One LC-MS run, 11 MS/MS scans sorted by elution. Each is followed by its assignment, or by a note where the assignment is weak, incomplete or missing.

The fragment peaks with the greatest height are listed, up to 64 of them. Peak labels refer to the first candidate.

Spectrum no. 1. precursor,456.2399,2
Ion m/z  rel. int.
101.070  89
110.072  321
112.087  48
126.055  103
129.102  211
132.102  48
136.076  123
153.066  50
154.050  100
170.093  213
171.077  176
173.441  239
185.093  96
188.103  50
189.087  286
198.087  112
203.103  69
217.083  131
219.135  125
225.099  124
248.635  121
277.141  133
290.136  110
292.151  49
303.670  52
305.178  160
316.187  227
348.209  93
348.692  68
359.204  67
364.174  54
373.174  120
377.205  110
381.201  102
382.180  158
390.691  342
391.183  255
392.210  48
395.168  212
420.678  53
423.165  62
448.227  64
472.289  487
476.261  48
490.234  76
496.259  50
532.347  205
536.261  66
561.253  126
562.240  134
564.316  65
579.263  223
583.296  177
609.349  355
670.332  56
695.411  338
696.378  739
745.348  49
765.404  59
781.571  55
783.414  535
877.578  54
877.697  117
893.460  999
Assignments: y1 at 132.10; y2 at 219.14; y3 at 316.19; y4 at 472.29; y5 at 609.35; y5++ at 305.18; y6 at 696.38; y6++ at 348.69; y7 at 783.41; y7++ at 392.21; b7++ at 390.69; y7-H2O at 765.40; b2-H2O at 198.09; b4-NH3 at 423.17; b5-NH3 at 579.26; b5-NH3++ at 290.14; b7-NH3++ at 382.18; a1 at 101.07; a2 at 188.10; int(PS) at 185.09; int(SH) at 225.10; int(SHR) at 381.20; H immonium at 110.07; R-NH3 immonium at 112.09
Sequence: QSSHRPSL
Est. probability: 0.98
Other contenders: n/a

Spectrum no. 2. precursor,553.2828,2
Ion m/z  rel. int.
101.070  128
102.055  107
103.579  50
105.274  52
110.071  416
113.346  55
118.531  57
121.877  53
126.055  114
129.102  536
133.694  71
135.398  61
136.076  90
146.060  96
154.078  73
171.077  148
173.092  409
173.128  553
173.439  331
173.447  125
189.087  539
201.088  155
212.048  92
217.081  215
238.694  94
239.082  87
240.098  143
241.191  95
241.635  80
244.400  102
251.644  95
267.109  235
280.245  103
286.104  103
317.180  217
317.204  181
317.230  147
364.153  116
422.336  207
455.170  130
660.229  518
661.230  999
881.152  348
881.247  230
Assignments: no assignments
Sequence: no reliable match

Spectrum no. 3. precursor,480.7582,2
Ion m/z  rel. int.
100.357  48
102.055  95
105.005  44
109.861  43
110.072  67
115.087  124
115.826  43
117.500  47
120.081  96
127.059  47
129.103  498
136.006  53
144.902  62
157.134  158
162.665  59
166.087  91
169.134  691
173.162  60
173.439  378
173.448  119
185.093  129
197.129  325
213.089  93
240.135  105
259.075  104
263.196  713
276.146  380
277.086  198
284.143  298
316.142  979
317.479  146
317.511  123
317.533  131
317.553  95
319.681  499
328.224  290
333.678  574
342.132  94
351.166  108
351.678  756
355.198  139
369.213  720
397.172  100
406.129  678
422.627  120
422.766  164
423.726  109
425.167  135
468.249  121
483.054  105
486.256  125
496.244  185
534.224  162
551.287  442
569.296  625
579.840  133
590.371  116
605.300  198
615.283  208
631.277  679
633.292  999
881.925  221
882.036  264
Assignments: y3 at 328.22; b2 at 277.09; b3 at 406.13; b4 at 534.22; b5 at 633.29; b2-CH4SO at 213.09; b2-H2O at 259.08; b3-CH4SO at 342.13; b5-CH4SO at 569.30; b5-H2O at 615.28; a5 at 605.30; E immonium at 102.06
Sequence: M(ox)EEKVPVI
Est. probability: 0.70
Other contenders: other (0.30)

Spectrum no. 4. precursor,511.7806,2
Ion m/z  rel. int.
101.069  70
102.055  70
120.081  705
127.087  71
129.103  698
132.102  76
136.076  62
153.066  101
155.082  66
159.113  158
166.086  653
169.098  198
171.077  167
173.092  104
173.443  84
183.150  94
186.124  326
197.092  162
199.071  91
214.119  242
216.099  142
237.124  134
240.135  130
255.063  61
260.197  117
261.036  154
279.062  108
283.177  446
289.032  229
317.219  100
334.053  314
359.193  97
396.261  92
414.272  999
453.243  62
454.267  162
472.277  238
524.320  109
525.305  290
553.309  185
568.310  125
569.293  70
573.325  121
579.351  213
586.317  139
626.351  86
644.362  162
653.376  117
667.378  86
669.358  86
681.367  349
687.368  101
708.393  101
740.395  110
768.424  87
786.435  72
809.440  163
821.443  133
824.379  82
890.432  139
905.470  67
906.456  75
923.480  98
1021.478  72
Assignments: y1 at 166.09; y2 at 237.12; y5 at 579.35; y6 at 708.39; y7 at 809.44; y8 at 923.48; b2 at 214.12; b7 at 786.44; y8-H2O at 905.47; y8-NH3 at 906.46; y8-H2O++ at 453.24; b2-NH3 at 197.09; b6-H2O at 667.38; b7-H2O at 768.42; a2 at 186.12; int(TEK) at 359.19; int(KLTA) at 414.27; int(TEKL) at 472.28; E immonium at 102.06; F immonium at 120.08
Sequence: VNTEKLTAF
Est. probability: 0.99
Other contenders: n/a

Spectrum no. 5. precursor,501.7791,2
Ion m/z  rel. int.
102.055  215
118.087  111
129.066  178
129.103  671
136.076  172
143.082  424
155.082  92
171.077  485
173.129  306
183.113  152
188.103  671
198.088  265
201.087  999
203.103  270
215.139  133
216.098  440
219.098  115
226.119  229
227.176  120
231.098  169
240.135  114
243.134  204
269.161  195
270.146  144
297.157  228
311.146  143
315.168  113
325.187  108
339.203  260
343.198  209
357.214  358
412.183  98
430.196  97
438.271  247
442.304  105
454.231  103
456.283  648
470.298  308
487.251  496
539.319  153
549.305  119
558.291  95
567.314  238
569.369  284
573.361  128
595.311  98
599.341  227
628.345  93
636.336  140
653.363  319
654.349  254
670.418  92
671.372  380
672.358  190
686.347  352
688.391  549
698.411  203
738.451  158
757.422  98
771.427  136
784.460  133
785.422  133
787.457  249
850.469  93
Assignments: y2 at 219.10; y5 at 573.36; y6 at 688.39; y7 at 787.46; b2 at 216.10; b3 at 315.17; b4 at 430.20; b5 at 558.29; b6 at 671.37; b7 at 784.46; y2-H2O at 201.09; b2-H2O at 198.09; b3-H2O at 297.16; b4-H2O at 412.18; b6-H2O at 653.36; b6-NH3 at 654.35; a2 at 188.10; int(VDK) at 343.20; int(DKI) at 357.21; int(VDKI) at 456.28; int(DKIL) at 470.30; E immonium at 102.06
Sequence: NTVDKILEA
Est. probability: 0.95
Other contenders: n/a

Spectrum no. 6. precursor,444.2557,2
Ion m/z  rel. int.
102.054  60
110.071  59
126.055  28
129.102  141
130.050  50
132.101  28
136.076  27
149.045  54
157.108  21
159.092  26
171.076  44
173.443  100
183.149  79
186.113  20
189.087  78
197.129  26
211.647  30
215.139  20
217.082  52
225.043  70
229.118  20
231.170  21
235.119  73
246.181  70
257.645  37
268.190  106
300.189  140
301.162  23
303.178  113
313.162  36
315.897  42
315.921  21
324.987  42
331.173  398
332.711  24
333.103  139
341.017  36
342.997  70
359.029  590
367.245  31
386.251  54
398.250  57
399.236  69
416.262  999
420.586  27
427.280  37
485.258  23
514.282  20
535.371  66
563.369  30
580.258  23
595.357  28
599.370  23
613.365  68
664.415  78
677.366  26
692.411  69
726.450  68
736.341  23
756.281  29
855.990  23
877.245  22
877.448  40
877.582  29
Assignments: no assignments
Sequence: no peptide assigned

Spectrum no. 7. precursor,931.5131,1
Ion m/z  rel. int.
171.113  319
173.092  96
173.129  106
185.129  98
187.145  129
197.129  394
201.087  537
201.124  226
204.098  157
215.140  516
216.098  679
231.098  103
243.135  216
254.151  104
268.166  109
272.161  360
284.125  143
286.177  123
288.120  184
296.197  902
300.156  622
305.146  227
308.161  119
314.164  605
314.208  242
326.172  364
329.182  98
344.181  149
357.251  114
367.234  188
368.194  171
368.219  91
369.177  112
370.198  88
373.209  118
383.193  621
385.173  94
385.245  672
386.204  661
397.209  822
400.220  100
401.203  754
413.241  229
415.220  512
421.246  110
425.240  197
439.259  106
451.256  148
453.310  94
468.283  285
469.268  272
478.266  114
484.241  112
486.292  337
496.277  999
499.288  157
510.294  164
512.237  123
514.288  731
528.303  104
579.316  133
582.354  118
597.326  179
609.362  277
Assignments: y2 at 204.10; y3 at 305.15; b2 at 215.14; b3 at 314.21; b4 at 385.25; b5 at 514.29; y4-H2O at 400.22; y4-NH3 at 401.20; b4-H2O at 367.23; b5-H2O at 496.28; b6-H2O at 609.36; a2 at 187.15; a4 at 357.25; a5 at 486.29; int(TVA-H2O) at 254.15; int(TVA) at 272.16; int(VAE) at 300.16; int(EIT-H2O) at 326.17; int(ITN) at 329.18; int(EIT) at 344.18; int(VAEI) at 413.24; int(AEIT) at 415.22
Sequence: LTVAEITNA
Est. probability: 0.95
Other contenders: n/a

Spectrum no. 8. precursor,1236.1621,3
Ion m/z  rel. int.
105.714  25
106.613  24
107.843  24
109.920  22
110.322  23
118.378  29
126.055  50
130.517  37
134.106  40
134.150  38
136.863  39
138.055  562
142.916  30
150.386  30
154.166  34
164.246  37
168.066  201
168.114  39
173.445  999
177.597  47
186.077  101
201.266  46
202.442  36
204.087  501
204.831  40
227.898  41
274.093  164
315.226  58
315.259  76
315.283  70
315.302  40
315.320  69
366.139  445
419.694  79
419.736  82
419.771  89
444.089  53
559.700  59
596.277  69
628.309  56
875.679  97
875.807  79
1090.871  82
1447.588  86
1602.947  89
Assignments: no assignments
Sequence: no confident match

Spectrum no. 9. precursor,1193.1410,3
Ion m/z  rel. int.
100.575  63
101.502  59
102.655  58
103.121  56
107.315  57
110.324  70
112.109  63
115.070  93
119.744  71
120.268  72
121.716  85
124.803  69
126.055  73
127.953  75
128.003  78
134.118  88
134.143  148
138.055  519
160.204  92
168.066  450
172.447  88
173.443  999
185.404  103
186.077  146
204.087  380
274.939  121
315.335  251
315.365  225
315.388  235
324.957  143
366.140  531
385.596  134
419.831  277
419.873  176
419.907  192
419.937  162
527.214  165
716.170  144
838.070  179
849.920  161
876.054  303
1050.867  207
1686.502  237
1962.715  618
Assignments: no assignments
Sequence: unknown

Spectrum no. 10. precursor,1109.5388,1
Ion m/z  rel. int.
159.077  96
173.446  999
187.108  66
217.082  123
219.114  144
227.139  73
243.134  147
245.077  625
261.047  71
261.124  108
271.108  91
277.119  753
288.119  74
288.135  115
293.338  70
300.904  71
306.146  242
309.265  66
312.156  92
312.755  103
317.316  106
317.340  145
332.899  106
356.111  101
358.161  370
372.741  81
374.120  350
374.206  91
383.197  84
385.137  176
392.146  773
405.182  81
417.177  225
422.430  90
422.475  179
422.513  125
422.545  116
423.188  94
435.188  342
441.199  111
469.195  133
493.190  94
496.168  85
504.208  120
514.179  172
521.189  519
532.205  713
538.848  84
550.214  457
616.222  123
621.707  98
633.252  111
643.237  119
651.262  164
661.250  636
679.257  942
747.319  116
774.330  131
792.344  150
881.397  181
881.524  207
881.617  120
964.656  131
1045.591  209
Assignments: b2 at 159.08; b3 at 306.15; b4 at 435.19; b5 at 550.21; b6 at 679.26; b7 at 792.34; b5-H2O at 532.21; b6-H2O at 661.25; b7-H2O at 774.33; a6 at 651.26; int(EDE-H2O) at 356.11; int(DEI) at 358.16; int(EDE) at 374.12; int(FED) at 392.15; int(FEDE) at 521.19
Sequence: SAFEDEIVSL
Est. probability: 0.95
Other contenders: n/a

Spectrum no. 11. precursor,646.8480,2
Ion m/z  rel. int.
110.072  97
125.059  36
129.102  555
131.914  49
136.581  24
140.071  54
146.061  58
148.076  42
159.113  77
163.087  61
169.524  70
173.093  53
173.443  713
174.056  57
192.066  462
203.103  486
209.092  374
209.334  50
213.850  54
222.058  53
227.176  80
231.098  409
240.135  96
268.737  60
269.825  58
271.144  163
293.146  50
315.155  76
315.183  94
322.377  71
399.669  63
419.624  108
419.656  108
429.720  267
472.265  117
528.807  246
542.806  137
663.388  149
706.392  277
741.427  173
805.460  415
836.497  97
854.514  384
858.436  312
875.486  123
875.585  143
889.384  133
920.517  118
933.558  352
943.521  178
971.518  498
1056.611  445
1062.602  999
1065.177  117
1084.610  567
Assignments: y5 at 663.39; y7 at 805.46; y8 at 933.56; y9 at 1062.60; b2 at 231.10; y1-H2O at 148.08; a2 at 203.10
Sequence: TEEKAADRLLF
Est. probability: 0.85
Other contenders: other (0.15)

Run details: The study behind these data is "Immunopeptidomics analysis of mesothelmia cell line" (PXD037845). Organism of origin: Homo sapiens. The workflow contained no protease digestion step. Acquisition was done on Orbitrap Fusion.